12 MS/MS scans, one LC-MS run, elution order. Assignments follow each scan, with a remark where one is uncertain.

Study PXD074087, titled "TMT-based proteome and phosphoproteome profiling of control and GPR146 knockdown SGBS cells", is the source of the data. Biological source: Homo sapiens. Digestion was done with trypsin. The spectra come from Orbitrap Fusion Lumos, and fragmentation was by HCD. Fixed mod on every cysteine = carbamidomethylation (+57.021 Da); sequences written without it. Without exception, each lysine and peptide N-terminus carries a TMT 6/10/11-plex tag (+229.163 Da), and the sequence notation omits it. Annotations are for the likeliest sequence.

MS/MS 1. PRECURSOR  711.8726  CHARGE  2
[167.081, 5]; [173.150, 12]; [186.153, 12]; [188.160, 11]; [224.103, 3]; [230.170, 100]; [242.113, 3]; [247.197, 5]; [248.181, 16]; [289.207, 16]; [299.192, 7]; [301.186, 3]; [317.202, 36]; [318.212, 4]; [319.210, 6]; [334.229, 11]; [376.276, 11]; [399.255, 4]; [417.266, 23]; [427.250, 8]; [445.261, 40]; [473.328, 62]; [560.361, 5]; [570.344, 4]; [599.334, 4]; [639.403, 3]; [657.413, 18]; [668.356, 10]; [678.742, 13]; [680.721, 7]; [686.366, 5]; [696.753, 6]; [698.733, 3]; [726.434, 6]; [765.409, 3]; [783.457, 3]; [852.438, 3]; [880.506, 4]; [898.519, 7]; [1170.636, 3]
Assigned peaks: 376.28 = y1 +K; 473.33 = y2 +P; 560.36 = y3 +S; 657.41 = y4 +P; 317.20 = b1 +S; 445.26 = b2 +Q; 599.33 = b4 +PG; 639.40 = y4-18; 726.43 = y5-98; 783.46 = y6-98; 880.51 = y7-98; 427.25 = b2-18; 668.36 = b5-98; 765.41 = b6-98; 852.44 = b7-98; 289.21 = a1; 417.27 = a2; 230.17 = intact tag
Candidate: SQPGS(ph)PSPK
Certainty: secure, 98%
Runners-up: n/a
Mods: phosphorylation on S5 | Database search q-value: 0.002 | Precursor neutral mass: 1421.731 Da | Order not shown by the fragments: P3-G4

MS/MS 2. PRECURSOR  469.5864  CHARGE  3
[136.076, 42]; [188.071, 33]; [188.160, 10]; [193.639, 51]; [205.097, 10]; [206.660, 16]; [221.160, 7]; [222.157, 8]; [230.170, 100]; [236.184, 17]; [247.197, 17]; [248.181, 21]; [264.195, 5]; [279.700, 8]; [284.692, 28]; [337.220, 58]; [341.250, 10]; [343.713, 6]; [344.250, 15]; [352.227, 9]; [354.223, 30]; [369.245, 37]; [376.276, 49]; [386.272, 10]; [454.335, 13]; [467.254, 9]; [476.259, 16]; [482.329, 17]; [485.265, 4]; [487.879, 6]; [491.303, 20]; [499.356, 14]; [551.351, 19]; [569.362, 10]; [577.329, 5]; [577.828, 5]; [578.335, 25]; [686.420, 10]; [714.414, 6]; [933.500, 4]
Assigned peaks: 376.28 = y1 +K; 491.30 = y2 +D; 578.34 = y3 +S; 386.27 = b1 +R; 193.64 = b1^2; 499.36 = b2 +L; 482.33 = b2-17; 284.69 = b3-98^2; 933.50 = b6-98; 467.25 = b6-98^2; 136.08 = immonium Y; 230.17 = intact tag
Candidate: RLS(ph)YSDK
Certainty: secure, 98%
Runners-up: n/a
Mods: phosphorylation on S3 | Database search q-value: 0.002 | Precursor neutral mass: 1405.737 Da | Order not shown by the fragments: S3-Y4

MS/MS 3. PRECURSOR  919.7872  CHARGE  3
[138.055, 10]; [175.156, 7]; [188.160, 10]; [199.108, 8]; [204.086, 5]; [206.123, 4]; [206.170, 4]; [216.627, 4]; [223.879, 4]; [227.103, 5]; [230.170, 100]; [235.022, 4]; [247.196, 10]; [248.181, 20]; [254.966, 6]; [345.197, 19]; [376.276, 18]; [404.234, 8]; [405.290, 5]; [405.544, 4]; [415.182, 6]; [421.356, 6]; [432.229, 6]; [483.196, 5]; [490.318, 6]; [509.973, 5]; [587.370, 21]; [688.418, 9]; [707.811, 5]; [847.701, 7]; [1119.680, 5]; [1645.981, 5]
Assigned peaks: 376.28 = y1 +K; 490.32 = y2 +N; 587.37 = y3 +P; 688.42 = y4 +T; 345.20 = b1 +D; 432.23 = b2 +S; 404.23 = a2; 230.17 = intact tag
Candidate: DSPSKSSAEAQT(ph)PEDTPNK as its M+1 isotope
Certainty: uncertain, 45%
Runners-up: DSPSKSS(ph)AEAQTPEDTPNK as its M+1 isotope - outside chance, 10%; DSPS(ph)KSSAEAQTPEDTPNK as its M+1 isotope - outside chance, 10%; DSPSKS(ph)SAEAQTPEDTPNK as its M+1 isotope - outside chance, 10%
Precursor neutral mass: 2756.340 Da (M+1 peak)

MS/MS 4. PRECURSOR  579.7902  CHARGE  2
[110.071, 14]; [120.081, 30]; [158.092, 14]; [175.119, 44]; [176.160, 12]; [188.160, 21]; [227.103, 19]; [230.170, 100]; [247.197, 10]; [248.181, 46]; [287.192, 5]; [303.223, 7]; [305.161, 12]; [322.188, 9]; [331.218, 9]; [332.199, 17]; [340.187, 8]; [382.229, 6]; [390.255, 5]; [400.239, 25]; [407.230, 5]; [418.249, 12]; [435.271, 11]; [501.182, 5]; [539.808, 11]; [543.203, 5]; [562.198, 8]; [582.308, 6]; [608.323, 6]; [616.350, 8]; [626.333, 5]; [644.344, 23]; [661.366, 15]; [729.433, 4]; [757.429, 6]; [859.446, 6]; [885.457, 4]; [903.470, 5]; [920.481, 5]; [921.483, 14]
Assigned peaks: 175.12 = y1 +R; 322.19 = y2 +F; 435.27 = y3 +I; 661.37 = y5 +PE; 331.22 = b1 +T; 158.09 = y1-17; 305.16 = y2-17; 418.25 = y3-17; 644.34 = y5-17; 400.24 = b2-98; 626.33 = b4-98; 303.22 = a1; 340.19 = int(PEI); 120.08 = immonium F; 230.17 = intact tag
Candidate: TS(ph)PEIFR
Certainty: secure, 98%
Runners-up: n/a
Mods: phosphorylation on S2 | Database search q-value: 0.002 | Precursor neutral mass: 1157.566 Da | Order not shown by the fragments: P3-E4

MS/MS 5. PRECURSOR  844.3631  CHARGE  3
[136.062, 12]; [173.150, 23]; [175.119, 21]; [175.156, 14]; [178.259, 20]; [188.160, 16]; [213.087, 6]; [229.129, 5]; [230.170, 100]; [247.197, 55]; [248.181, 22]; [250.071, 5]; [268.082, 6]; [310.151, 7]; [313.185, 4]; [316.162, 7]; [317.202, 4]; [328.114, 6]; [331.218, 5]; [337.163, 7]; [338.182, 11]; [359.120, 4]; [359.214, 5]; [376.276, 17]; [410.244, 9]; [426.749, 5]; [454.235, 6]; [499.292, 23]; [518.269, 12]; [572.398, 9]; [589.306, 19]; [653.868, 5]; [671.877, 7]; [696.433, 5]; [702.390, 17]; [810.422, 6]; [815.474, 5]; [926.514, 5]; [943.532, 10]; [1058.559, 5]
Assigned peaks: 175.12 = y1 +R; 518.27 = y5; 589.31 = y6 +A; 702.39 = y7 +I; 815.47 = y8 +L; 943.53 = y9 +Q; 1058.56 = y10 +D; 317.20 = b1 +S; 229.13 = y2-17; 316.16 = y3-17; 926.51 = y9-17; 359.12 = int(DDQ); 230.17 = intact tag
Candidate: SRT(ph)S(ph)VQT(ph)EDDQLIAGQSAR
Certainty: uncertain, 60%
Runners-up: S(ph)RTS(ph)VQT(ph)EDDQLIAGQSAR - outside chance, 5%
Precursor neutral mass: 2530.067 Da

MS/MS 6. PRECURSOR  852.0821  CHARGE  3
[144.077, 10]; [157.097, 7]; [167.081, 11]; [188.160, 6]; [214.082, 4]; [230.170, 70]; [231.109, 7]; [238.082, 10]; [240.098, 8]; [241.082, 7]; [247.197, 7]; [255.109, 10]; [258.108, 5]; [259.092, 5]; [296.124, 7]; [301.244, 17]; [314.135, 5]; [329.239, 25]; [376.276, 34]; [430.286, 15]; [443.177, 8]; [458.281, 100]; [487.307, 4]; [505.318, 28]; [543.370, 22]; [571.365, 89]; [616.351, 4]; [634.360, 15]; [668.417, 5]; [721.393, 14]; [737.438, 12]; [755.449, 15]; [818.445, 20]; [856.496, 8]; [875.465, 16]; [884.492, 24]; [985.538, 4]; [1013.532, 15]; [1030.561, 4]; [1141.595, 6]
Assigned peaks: 376.28 = y1 +K; 505.32 = y2 +E; 634.36 = y3 +E; 721.39 = y4 +S; 818.45 = y5 +P; 875.47 = y6 +G; 329.24 = b1 +V; 458.28 = b2 +E; 571.37 = b3 +L; 668.42 = b4 +P; 755.45 = b5 +S; 884.49 = b6 +E; 1013.53 = b7 +E; 1141.60 = b8 +Q; 487.31 = y2-18; 616.35 = y3-18; 737.44 = b5-18; 301.24 = a1; 430.29 = a2; 543.37 = a3; 856.50 = a6; 985.54 = a7; 240.10 = int(EQ-18); 241.08 = int(EE-18); 258.11 = int(EQ); 259.09 = int(EE); 296.12 = int(PSE-18); 314.14 = int(PSE); 443.18 = int(PSEE); 230.17 = intact tag
Candidate: VELPSEEQVS(ph)GSQGPSEEK
Certainty: uncertain, 55%
Runners-up: VELPSEEQVSGS(ph)QGPSEEK - uncertain, 45%
Precursor neutral mass: 2553.224 Da

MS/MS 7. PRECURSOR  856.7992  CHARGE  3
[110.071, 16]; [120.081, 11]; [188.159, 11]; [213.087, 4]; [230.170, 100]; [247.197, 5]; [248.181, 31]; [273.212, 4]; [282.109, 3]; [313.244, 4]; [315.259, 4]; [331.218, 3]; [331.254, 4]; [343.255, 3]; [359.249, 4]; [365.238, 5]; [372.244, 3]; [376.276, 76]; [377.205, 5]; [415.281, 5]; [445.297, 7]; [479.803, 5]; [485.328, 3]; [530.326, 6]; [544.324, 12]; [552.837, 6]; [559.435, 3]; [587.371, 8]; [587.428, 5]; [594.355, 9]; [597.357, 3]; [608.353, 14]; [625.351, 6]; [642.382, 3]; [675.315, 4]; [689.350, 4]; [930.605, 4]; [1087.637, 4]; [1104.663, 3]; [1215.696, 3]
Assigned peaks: nothing assigned
Candidate: not identified
Precursor neutral mass: 2567.376 Da

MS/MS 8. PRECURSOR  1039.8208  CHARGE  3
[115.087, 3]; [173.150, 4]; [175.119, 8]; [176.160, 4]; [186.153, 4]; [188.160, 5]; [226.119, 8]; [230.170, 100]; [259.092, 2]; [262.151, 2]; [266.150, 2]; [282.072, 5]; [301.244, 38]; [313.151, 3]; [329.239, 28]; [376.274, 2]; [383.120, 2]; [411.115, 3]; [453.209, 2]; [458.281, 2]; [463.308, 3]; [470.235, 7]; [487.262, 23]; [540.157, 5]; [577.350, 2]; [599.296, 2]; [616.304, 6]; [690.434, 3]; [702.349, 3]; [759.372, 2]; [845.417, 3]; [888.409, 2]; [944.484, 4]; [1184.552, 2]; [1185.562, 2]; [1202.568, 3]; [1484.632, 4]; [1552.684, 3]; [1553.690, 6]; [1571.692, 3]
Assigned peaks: 376.27 = y1 +K; 463.31 = y2 +S; 577.35 = y3 +N; 690.43 = y4 +L; 458.28 = b2 +ID; 702.35 = b4 +ED; 759.37 = b5 +G; 888.41 = b6 +E; 1571.69 = b12-17; 230.17 = intact tag
Candidate: IDEDGENTQIEDTEPM(ox)S(ph)PVLNSK as its M+2 isotope
Certainty: favoured, 75%
Runners-up: IDEDGENTQIEDT(ph)EPM(ox)SPVLNSK as its M+2 isotope - outside chance, 5%
Precursor neutral mass: 3116.441 Da (M+2 peak)

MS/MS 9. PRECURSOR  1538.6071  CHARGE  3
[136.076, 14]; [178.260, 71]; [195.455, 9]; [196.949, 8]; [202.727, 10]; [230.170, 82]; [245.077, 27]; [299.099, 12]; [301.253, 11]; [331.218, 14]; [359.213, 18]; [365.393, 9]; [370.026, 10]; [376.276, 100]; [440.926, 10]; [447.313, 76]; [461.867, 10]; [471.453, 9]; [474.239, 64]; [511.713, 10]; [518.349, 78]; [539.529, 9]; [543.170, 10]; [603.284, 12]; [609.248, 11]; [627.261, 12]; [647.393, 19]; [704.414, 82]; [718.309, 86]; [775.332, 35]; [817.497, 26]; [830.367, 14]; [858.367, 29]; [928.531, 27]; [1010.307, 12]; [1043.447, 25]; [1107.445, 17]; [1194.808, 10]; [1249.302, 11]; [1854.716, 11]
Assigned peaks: 376.28 = y1 +K; 447.31 = y2 +A; 518.35 = y3 +A; 647.39 = y4 +E; 704.41 = y5 +G; 817.50 = y6 +L; 359.21 = b1 +E; 474.24 = b2 +D; 603.28 = b3 +E; 718.31 = b4 +D; 775.33 = b5 +G; 1107.45 = b8 +M(ox)AN; 928.53 = y7-18; 858.37 = b6-64; 1043.45 = b8-64; 331.22 = a1; 245.08 = int(DE); 136.08 = immonium Y; 230.17 = intact tag
Candidate: EDEDGM(ox)ANEDELDNTYTGS(ph)GDEDALS(ph)EEDDELGEAAK as its M+1 isotope
Certainty: outside chance, 20%
Runners-up: EDEDGM(ox)ANEDELDNT(ph)YTGSGDEDALS(ph)EEDDELGEAAK as its M+1 isotope - outside chance, 15%; EDEDGM(ox)ANEDELDNTYT(ph)GSGDEDALS(ph)EEDDELGEAAK as its M+1 isotope - outside chance, 10%; EDEDGM(ox)ANEDELDNTY(ph)TGSGDEDALS(ph)EEDDELGEAAK as its M+1 isotope - outside chance, 10%
Precursor neutral mass: 4612.799 Da (M+1 peak)

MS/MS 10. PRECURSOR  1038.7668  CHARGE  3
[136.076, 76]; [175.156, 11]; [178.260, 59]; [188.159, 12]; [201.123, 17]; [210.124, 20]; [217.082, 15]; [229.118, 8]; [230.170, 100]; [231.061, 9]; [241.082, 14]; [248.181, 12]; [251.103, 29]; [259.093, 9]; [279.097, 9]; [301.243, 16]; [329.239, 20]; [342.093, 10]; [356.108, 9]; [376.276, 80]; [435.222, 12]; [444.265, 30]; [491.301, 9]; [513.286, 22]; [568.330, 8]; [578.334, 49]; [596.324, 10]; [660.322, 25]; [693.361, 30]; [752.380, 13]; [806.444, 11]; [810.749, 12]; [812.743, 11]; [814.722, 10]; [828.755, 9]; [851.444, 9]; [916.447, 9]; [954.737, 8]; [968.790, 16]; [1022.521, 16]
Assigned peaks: 376.28 = y1 +K; 491.30 = y2 +D; 578.33 = y3 +S; 693.36 = y4 +D; 806.44 = y5 +I; 1022.52 = y7 +TD; 329.24 = b1 +V; 444.27 = b2 +D; 513.29 = b3-98; 660.32 = b4-98; 301.24 = a1; 201.12 = int(VE-28); 217.08 = int(DT); 229.12 = int(VE); 231.06 = int(DD); 241.08 = int(EE-18); 251.10 = int(DY-28); 259.09 = int(EE); 279.10 = int(DY); 136.08 = immonium Y; 230.17 = intact tag
Candidate: VDS(ph)M(ox)SS(ph)VEEDDYDTLTDIDSDK as its M+1 isotope
Certainty: outside chance, 35%
Runners-up: VDS(ph)M(ox)S(ph)SVEEDDYDTLTDIDSDK as its M+1 isotope - outside chance, 25%; VDS(ph)M(ox)SSVEEDDY(ph)DTLTDIDSDK as its M+1 isotope - outside chance, 10%; VDS(ph)M(ox)SSVEEDDYDT(ph)LTDIDSDK as its M+1 isotope - outside chance, 10%
Precursor neutral mass: 3113.279 Da (M+1 peak)

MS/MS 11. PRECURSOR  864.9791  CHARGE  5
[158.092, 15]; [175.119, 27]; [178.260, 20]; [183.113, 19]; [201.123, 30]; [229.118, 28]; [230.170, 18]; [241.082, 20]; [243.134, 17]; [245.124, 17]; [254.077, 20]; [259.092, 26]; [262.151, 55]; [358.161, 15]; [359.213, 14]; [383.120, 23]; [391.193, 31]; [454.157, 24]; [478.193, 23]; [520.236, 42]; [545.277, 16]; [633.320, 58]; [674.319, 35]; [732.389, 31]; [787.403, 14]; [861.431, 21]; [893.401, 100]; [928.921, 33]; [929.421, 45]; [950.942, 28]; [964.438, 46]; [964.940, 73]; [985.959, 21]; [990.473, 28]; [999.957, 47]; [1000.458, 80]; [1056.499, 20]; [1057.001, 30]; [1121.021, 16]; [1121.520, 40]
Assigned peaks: 175.12 = y1 +R; 262.15 = y2 +S; 391.19 = y3 +E; 520.24 = y4 +E; 633.32 = y5 +I; 732.39 = y6 +V; 861.43 = y7 +E; 990.47 = y8 +E; 359.21 = b1 +E; 545.28 = b3 +GE; 674.32 = b4 +E; 787.40 = b5 +L; 893.40 = b14^2; 928.92 = b15^2 +A; 964.44 = b16^2 +A; 999.96 = b17^2 +A; 1056.50 = b18^2 +L; 1121.02 = b19^2 +E; 158.09 = y1-17; 245.12 = y2-17; 201.12 = int(VE-28); 229.12 = int(VE); 241.08 = int(EE-18); 243.13 = int(EL); 259.09 = int(EE); 358.16 = int(EVE); 230.17 = intact tag; 929.42 = b15^2 M+1; 964.94 = b16^2 M+1; 1000.46 = b17^2 M+1; 1057.00 = b18^2 M+1; 1121.52 = b19^2 M+1
Candidate: EGEELGEGERPEEDAAALELS(ph)S(ph)DEAVEVEEVIEESR as its M+1 isotope
Certainty: secure, 99%
Runners-up: n/a
Mods: phosphorylation on S21 and phosphorylation on S22 | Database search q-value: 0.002 | Precursor neutral mass: 4319.859 Da (M+1 peak) | Order not shown by the fragments: G2-E3, G6-D14, L20-V28

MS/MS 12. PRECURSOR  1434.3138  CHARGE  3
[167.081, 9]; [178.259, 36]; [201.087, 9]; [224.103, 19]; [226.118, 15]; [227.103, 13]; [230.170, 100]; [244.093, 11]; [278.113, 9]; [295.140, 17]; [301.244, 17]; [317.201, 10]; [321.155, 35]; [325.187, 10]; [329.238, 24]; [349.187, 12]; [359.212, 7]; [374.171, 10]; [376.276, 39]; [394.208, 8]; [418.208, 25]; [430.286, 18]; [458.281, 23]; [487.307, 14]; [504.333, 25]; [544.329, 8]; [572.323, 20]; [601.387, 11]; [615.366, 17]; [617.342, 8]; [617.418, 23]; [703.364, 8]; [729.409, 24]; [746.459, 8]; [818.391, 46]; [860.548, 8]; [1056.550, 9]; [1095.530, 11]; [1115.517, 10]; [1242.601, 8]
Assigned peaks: 376.28 = y1 +K; 504.33 = y2 +Q; 617.42 = y3 +L; 746.46 = y4 +E; 329.24 = b1 +V; 458.28 = b2 +E; 572.32 = b3 +N; 703.36 = b4 +M; 818.39 = b5 +D; 487.31 = y2-17; 1115.52 = b8-98; 301.24 = a1; 430.29 = a2; 544.33 = a3; 226.12 = int(GAP); 244.09 = int(EGG); 325.19 = int(PQV); 349.19 = int(PPPG); 230.17 = intact tag
Candidate: VENMDIS(ph)DEEEGGAPPPGS(ph)PQVLEEDEAELELQK as its M+2 isotope
Certainty: probable, 85%
Runners-up: n/a
Mods: phosphorylation on S7 and phosphorylation on S19 | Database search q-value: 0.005 | Precursor neutral mass: 4299.920 Da (M+2 peak) | Order not shown by the fragments: I6-L30